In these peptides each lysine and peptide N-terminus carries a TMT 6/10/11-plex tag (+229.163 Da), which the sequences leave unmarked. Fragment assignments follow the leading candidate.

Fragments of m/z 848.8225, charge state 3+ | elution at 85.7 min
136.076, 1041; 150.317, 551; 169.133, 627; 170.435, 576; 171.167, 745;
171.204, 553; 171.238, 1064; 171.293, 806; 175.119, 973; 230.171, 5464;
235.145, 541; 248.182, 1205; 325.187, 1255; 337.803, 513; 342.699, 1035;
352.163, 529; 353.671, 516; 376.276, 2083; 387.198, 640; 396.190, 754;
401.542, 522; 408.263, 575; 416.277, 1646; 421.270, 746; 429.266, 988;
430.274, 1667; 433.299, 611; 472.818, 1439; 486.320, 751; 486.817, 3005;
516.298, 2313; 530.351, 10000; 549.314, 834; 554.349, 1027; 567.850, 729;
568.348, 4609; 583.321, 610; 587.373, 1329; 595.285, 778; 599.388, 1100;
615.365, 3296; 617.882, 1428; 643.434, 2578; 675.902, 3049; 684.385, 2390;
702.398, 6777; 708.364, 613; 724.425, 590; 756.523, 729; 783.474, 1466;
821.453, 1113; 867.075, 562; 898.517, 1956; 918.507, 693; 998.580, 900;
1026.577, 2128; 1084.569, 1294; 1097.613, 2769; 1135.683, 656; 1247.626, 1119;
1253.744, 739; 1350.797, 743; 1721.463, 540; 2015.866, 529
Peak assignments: 376.276: y1 +K, 433.299: y2 +G, 530.351: y3 +P, 643.434: y4 +L, 756.523: y5 +L, 1253.744: y11, 1350.797: y12 +P, 675.902: y12^2, 724.425: y13^2 +P, 429.266: b2 +AQ, 516.298: b3 +S, 615.365: b4 +V, 702.398: b5 +S, 898.517: b7 +PV, 1026.577: b8 +Q, 1097.613: b9 +A, 416.277: y2-17, 684.385: b5-18, 587.373: a4, 998.580: a8, 325.187: internal PVQ, 396.190: internal PPGGS, 230.171: tag ion
Hits: {"AQSVSPVQAPPPGGSAQLLPGK": "99%"}
Molecular formula: C108[13C]8H192N28[15N]2O33; Theoretical neutral mass: 2543.4477 Da; Matched intensity: 58%; Cleavages seen: 14 of 21; Protein: Protein capicua homolog (CIC, Q96RK0); Position in protein: 1809-1830; Neutral mass: 2543.446 Da

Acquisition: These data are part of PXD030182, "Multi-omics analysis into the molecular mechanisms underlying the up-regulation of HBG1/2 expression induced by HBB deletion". Sample: Homo sapiens. Sample details: strain: HUDEP2; material: cells; mixed conditions: wild type and HBB knockout. Proteins were proteolysed with trypsin. Instrument = LTQ Orbitrap; fragmentation = HCD.